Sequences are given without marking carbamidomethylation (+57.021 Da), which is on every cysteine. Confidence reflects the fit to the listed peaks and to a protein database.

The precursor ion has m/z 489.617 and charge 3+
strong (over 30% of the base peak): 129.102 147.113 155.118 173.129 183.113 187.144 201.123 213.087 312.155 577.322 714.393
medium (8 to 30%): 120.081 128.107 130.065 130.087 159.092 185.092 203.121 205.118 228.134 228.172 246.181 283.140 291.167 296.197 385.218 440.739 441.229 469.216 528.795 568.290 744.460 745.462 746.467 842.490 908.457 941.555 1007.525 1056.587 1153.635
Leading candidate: VTLPDVKPNAWVK
Estimated confidence: 99%
Also possible: -
Modified residues: none
Chemical formula: C69H111N17O18
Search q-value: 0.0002
Protein's organism: Dreissena polymorpha
Order not fixed by the main ion series: V1-T2, P8-W11
Annotated peaks: y1-H2O = 129.102 | y1-NH3 = 130.087 | y1 = 147.113 | imm(W) = 159.092 | a2 = 173.129 | b2-H2O = 183.113 | int(PD-CO) = 185.092 | b2 = 201.123 | int(PD) = 213.087 | y2-H2O = 228.172 | y2 = 246.181 | int(PNA) = 283.140 | b3-H2O = 296.197 | int(PDV) = 312.155 | y10+++ = 385.218 | int(PNAW) = 469.216 | y9++ = 528.795 | int(PNAWV) = 568.290 | y10++ = 577.322 | y6 = 714.393 | y7 = 842.490 | y8 = 941.555 | y9 = 1056.587 | y10 = 1153.635

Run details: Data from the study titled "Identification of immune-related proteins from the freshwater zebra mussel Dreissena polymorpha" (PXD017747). The material is from Dreissena polymorpha. The digest was prepared with trypsin. The mass spectrometer was Q Exactive HF.